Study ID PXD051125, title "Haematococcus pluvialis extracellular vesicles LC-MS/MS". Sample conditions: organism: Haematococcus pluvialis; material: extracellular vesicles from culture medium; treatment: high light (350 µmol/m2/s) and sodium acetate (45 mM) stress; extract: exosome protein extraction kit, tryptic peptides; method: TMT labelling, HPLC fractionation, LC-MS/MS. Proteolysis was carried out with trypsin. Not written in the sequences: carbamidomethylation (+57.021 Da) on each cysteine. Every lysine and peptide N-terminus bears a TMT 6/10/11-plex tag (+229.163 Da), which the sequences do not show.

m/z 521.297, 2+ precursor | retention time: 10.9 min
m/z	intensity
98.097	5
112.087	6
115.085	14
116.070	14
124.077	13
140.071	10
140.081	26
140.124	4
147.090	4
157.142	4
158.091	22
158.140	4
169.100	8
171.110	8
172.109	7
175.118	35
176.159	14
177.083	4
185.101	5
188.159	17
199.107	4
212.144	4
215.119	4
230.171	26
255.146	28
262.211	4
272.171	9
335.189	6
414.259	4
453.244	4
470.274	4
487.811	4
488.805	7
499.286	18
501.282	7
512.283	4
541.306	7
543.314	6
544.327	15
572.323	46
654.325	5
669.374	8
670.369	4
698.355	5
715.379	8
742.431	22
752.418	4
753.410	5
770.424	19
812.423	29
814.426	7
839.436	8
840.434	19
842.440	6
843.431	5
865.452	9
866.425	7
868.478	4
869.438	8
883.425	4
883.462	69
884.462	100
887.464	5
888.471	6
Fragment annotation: 175.118: y1 +R, 272.171: y2 +P, 470.274: y4 +PT, 541.306: y5 +A, 715.379: y7 +SS, 414.259: b2 +PS, 501.282: b3 +S, 572.323: b4 +A, 669.374: b5 +P, 770.424: b6 +T, 158.091: y1-17, 255.146: y2-17, 453.244: y4-17, 698.355: y7-17, 752.418: b6-18, 544.327: a4, 742.431: a6, 512.283: precursor-18^2, 112.087: immonium R-17, 230.171: whole tag
Best match: PSSAPTPR
Assignment confidence: confident
Other possibilities: none
Modifications: only the fixed ones | Chemical formula: C42[13C]4H77N12[15N]O14 | Monoisotopic mass: 1040.5817 Da | Matched intensity: 35% | Backbone bonds with an ion: 7 of 7 | Measured neutral mass: 1040.579 Da | Residues the ladder does not order: none